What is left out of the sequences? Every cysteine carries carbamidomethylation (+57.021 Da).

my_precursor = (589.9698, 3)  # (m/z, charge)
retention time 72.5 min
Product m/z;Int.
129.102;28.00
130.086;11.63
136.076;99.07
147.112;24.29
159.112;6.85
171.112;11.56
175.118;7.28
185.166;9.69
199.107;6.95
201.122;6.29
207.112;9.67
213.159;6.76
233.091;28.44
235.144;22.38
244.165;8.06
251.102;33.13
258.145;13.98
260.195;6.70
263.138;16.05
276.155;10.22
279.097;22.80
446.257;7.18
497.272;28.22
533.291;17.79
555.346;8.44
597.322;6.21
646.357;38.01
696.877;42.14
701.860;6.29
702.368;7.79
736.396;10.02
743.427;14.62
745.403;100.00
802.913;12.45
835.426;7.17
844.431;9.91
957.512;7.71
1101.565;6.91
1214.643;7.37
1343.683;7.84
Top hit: YDPTGFRDAVISGLEK 99%
PTMs: none; Error: +2.1 ppm; From protein: W2 domain-containing protein (100115368, A0A7M7LUF7); Position in protein: 26-41; Residues the ladder does not order: G5-I11, G13-L14
Annotated peaks: y1-H2O at 129.10, y1-NH3 at 130.09, Imm-Y at 136.08, y1 at 147.11, AV internal at 171.11, VI-CO internal at 185.17, PT internal at 199.11, IS internal at 201.12, VI internal at 213.16, a2 at 251.10, y2-H2O at 258.15, y2 at 276.16, b2 at 279.10, y4 at 446.26, y14^3 at 497.27, y5 at 533.29, y12^2 at 646.36, y13^2 at 696.88, y14-H2O^2 at 736.40, y14^2 at 745.40, y15^2 at 802.91

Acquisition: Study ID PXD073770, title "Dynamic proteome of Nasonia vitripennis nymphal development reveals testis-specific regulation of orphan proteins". The sample was sourced from Nasonia vitripennis. Protease used: trypsin. Mass spectrometer used: Q Exactive HF.